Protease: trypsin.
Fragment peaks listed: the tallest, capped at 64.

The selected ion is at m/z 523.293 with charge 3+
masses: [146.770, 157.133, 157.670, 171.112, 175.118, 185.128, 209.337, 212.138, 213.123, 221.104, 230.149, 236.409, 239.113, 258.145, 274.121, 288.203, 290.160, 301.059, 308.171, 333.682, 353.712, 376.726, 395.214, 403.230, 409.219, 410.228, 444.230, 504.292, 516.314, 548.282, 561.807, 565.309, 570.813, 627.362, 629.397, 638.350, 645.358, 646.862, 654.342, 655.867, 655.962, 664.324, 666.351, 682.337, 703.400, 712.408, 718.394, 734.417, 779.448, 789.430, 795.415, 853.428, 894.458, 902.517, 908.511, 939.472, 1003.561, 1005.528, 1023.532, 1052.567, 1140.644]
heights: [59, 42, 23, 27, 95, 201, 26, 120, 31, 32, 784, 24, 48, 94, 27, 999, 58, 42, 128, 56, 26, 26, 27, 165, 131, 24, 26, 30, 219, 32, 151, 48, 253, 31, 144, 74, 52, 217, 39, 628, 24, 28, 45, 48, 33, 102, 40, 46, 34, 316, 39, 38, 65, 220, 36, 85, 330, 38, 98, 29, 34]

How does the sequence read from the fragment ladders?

Neutral mass 1566.857 Da (precursor m/z 523.293, 3+).

y series, read from the C-terminus, starting from water plus a proton (19.018):
y1 175.118: +156.100 = R
y2 288.203: +113.085 = L/I
y3 403.230: +115.027 = D
y4 516.314: +113.084 = L/I
y5 629.397: +113.083 = L/I
y6 789.430: +160.033 = C(+57.02)
y7 902.517: +113.087 = L/I
y8 1003.561: +101.044 = T
How far from the last y ion to MH+? 564.30 = a stretch that the mass alone does not identify

b series, reading in from the N-terminus, initial value a proton (1.007):
b2 258.145: +257.138 = possibly E + K, or R + T (order not shown)
b ion 565.309: +307.164 = a stretch that the mass alone does not identify
b ion 666.351: +101.042 = T
b ion 779.448: +113.097 = L/I
b ion 939.472: +160.024 = C(+57.02)

The steps fix [257.138][307.164]TLC[Carbamidomethyl]LLDLR, where a mass stands for residues that they leave open. Leu and Ile weigh the same, so both are written L.

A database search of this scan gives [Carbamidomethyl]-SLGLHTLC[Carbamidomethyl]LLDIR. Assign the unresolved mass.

[Carbamidomethyl]-SL weighs 257.138, for the gap of 257.138.
GLH weighs 307.164, for the gap of 307.164.
Peptide mass: 1566.855 Da (calculated).

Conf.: 85%
Marked peaks: [(171.112, "int. LG"), (175.118, "y1"), (221.104, "int. HT-H2O"), (230.149, "a2"), (239.113, "int. HT"), (258.145, "b2"), (274.121, "int. LC[Carbamidomethyl]"), (288.203, "y2"), (308.171, "int. GLH"), (333.682, "b6++"), (395.214, "y6++"), (403.230, "y3"), (409.219, "int. GLHT"), (516.314, "y4"), (561.807, "y9-H2O++"), (565.309, "b5"), (570.813, "y9++"), (627.362, "y10++"), (629.397, "y5"), (646.862, "y11-H2O++"), (655.867, "y11++"), (666.351, "b6"), (703.400, "y12-H2O++"), (712.408, "y12++"), (779.448, "b7"), (789.430, "y6"), (902.517, "y7"), (939.472, "b8"), (1003.561, "y8")]